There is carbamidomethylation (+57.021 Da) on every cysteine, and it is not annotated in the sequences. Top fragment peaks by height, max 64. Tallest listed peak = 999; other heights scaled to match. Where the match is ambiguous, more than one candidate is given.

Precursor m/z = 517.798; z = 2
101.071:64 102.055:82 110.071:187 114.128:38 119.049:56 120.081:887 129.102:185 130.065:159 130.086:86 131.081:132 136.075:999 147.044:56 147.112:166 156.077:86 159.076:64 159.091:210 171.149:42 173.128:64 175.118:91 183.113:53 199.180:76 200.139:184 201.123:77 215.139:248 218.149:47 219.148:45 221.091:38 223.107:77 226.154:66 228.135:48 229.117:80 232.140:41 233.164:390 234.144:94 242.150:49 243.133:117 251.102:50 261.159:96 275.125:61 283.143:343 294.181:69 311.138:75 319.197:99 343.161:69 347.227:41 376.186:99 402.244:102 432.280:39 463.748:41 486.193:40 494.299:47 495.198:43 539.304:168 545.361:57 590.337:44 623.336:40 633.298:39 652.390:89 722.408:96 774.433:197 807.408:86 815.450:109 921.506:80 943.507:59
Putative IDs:
#1 LFNDLLTAK 99%
Molecular formula: C48H79N11O14
Calculated mass: 1033.5808 Da
Backbone bonds with an ion: 7 of 8
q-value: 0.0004
Neutral mass: 1033.581 Da
Order not fixed by the main ion series: N3-D4
Fragment ions: [(120.081, "Imm-F"), (129.102, "y(1)-H2O+"), (130.086, "y(1)-NH3+"), (147.112, "y(1)+"), (200.139, "y(2)-H2O+"), (201.123, "y(2)-NH3+"), (218.149, "y(2)+"), (233.164, "a(2)+"), (261.159, "b(2)+"), (319.197, "y(3)+"), (343.161, "NDL internal"), (432.280, "y(4)+"), (545.361, "y(5)+"), (774.433, "y(7)+"), (921.506, "y(8)+")]
Likely interfering peptide: IEYSLQYIHGIGR, 3+, precursor 516.95. Ions: y(1)+ 175.118, y(2)+ 232.140, b(2)+ 243.133, y(4)+ 402.244, y(5)+ 539.304, y(6)+ 652.390, y(7)+ 815.450, y(8)+ 943.507

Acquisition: The material is from Arabidopsis thaliana. The protein sample was treated with trypsin for digestion. Instrument and fragmentation method: LTQ, HCD.